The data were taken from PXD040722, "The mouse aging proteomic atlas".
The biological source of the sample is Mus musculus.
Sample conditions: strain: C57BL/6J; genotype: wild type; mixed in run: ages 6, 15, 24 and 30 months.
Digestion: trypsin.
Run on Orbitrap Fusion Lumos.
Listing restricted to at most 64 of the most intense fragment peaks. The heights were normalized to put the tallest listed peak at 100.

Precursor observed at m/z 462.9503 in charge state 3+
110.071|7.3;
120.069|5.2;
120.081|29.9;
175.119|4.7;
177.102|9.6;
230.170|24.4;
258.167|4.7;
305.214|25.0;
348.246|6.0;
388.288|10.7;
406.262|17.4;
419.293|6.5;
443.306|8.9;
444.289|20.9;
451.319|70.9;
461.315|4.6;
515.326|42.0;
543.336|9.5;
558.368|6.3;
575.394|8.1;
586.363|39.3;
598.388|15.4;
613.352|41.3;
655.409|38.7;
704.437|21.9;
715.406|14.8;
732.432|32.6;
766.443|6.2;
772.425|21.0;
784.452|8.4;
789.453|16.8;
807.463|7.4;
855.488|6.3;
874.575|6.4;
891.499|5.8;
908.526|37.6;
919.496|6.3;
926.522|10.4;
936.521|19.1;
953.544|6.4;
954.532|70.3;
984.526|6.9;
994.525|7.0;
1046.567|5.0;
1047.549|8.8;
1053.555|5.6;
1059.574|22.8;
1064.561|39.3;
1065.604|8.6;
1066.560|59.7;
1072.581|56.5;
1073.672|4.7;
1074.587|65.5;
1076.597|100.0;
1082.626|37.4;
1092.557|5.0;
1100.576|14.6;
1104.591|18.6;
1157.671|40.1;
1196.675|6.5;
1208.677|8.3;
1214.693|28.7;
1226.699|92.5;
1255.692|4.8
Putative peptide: [TMTpro]-RAAEGFK[TMTpro]
Assignment confidence: confident
Molecular formula: C50[13C]14H105N13[15N]4O16; Theoretical neutral mass: 1385.8276 Da; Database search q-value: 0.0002; From protein: Protein disulfide-isomerase (P4hb, P09103); Protein positions: 279-285; Neutral mass: 1385.829 Da; Stretches of unproven order: none
Peak labels:
451.319	y1
515.326	b2-NH3
586.363	b3-NH3
655.409	y3
908.526	a6
732.432	b4
120.081	Imm-F
305.214	tag ion
704.437	a4
772.425	b5-NH3
936.521	b6
789.453	b5
598.388	y2
715.406	b4-NH3
926.522	y6
784.452	y4
575.394	a3
919.496	b6-NH3
855.488	y5
766.443	y4-H2O
258.167	b2-NH3(2+)
461.315	b1